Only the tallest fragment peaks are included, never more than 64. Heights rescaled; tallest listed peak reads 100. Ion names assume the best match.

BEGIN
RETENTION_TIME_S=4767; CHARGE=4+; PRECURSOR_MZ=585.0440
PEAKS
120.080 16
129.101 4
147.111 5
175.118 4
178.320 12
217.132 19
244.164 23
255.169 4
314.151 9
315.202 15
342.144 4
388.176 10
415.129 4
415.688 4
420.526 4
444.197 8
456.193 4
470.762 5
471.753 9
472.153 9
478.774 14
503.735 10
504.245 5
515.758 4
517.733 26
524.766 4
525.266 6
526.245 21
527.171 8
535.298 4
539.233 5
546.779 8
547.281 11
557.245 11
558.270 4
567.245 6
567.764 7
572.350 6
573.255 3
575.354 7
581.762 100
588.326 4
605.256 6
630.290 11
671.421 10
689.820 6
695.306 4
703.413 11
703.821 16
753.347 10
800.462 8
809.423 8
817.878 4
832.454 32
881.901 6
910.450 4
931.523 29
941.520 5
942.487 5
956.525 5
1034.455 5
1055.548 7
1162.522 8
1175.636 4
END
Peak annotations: y1 +K 147.111 | y2 +P 244.164 | y3 +A 315.202 | y5 +FI 575.354 | y6 +Q 703.413 | y7 +E 832.454 | y8 +V 931.523 | y10 +PF 1175.636 | y10++ 588.326 | b5 605.256 | b7++ +PQ 415.688 | b8++ +G 444.197 | b9 +F 1034.455 | b9++ 517.733 | b10 +Q 1162.522 | b10++ 581.762 | b10+++ 388.176 | b11++ +P 630.290 | b11+++ 420.526 | b12++ +F 703.821 | b13++ +V 753.347 | b14++ +E 817.878 | b15++ +Q 881.901 | y1-H2O 129.101 | y14-H2O++ 809.423 | b12-NH3++ 695.306 | internal-FVEQ 504.245 | immonium F 120.080
Plausible peptides: {"GHSHWPQGFQPFVEQFIAPK": 0.99}
Modifications: none
Chemical formula: C112H153N29O27
Calculated monoisotopic mass: 2336.1491 Da
Mass error: -0.9 ppm
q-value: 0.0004

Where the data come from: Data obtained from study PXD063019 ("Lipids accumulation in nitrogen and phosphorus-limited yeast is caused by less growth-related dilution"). Organisms in this study: Yarrowia lipolytica and Rhodotorula toruloides. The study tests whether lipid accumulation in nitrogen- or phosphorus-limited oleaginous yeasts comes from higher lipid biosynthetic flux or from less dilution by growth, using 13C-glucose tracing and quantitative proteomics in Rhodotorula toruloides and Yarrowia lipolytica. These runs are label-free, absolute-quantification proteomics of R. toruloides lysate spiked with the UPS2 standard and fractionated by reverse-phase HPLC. Experimental condition: strain: IFO0880; material: cells; method: label-free data-dependent acquisition, Orbitrap Fusion Lumos. enzyme=trypsin. Fragmentation type: HCD.